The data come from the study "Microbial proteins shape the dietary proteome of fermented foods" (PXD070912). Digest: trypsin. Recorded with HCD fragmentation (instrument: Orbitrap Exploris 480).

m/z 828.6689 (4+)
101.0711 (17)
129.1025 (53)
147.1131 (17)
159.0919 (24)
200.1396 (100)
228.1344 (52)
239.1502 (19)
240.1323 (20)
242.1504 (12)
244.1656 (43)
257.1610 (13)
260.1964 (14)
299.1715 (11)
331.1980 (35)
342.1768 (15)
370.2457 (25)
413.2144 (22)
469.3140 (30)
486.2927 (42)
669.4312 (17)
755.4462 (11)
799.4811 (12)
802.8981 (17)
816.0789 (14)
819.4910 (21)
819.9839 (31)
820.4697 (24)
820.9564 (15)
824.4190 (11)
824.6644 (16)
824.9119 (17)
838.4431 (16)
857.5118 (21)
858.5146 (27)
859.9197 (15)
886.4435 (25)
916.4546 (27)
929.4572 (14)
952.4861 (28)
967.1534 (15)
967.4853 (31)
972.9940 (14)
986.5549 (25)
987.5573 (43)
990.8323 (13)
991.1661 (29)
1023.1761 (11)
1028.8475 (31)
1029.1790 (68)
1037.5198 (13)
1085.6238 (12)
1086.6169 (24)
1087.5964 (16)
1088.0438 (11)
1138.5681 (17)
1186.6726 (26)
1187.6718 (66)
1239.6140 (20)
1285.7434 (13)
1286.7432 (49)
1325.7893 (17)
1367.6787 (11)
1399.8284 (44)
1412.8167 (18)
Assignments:
101.0711	Imm-Q
129.1025	y1-H2O
147.1131	y1
159.0919	Imm-W
200.1396	a2
228.1344	b2
260.1964	y2
299.1715	int LNA
342.1768	b3
413.2144	b4
486.2927	y4
802.8981	b14 2+
824.4190	parent-NH3 4+
824.6644	parent-NH3 4+ isotope
824.9119	parent-NH3 4+ 2nd isotope
838.4431	y7
859.9197	b16 2+
886.4435	y23 3+
916.4546	b17 2+
929.4572	y24 3+
952.4861	y8
967.1534	y25 3+
967.4853	y25 3+ isotope
972.9940	b18 2+
990.8323	y26 3+
991.1661	y26 3+ isotope
1028.8475	y27 3+
1029.1790	y27 3+ isotope
1138.5681	y9
1239.6140	y10
1367.6787	y11
Candidate: NLNALEPDHRVESEGGLIQTWNSQHPELK
Confidence: very strong
Calculated mass: 3310.6331 Da; Backbone bonds with an ion: 16 of 28